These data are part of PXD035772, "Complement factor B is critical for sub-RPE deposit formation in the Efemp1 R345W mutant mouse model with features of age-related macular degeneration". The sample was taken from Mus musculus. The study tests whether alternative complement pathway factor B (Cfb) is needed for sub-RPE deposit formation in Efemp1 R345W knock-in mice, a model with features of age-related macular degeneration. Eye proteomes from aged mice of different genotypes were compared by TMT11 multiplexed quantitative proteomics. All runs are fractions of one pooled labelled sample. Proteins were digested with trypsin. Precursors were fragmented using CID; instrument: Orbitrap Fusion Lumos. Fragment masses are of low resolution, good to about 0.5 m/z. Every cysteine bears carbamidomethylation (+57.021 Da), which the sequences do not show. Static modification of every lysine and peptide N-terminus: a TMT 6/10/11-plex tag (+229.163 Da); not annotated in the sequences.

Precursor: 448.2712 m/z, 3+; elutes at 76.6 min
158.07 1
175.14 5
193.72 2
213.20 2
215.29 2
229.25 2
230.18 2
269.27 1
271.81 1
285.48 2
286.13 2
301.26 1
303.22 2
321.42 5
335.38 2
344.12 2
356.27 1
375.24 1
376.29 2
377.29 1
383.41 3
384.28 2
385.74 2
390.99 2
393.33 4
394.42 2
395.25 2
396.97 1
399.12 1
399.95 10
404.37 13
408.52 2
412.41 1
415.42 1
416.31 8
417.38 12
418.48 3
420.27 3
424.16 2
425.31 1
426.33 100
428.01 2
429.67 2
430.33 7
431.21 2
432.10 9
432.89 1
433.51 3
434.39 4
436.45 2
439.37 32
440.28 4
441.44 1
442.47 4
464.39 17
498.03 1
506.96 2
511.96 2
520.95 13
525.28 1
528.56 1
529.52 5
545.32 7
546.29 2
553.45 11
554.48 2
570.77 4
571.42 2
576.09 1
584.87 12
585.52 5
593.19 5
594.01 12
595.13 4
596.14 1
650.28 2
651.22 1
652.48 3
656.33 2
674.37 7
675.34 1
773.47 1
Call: RALVEELQR (secure, 99%)
PTMs: only the fixed ones
Chemical formula: C55[13C]4H104N17[15N]O17
Error: -1.0 ppm
Explained intensity: 32%
Bond coverage: 5 of 8
From protein: Isoform 5 of Dystonin (Dst, Q91ZU6-5)
Taxon: Mus musculus
Order not fixed by the main ion series: R1-V4
Annotation:
  175.14 y1
  335.38 b4²⁺
  399.95 b5²⁺
  416.31 y3
  439.37 b2-H2O
  464.39 b6²⁺
  520.95 b7²⁺
  545.32 y4
  546.29 y4 iso1
  553.45 b3-NH3
  554.48 b3-NH3 iso1
  584.87 b8²⁺
  652.48 b4-NH3
  674.37 y5
  675.34 y5 iso1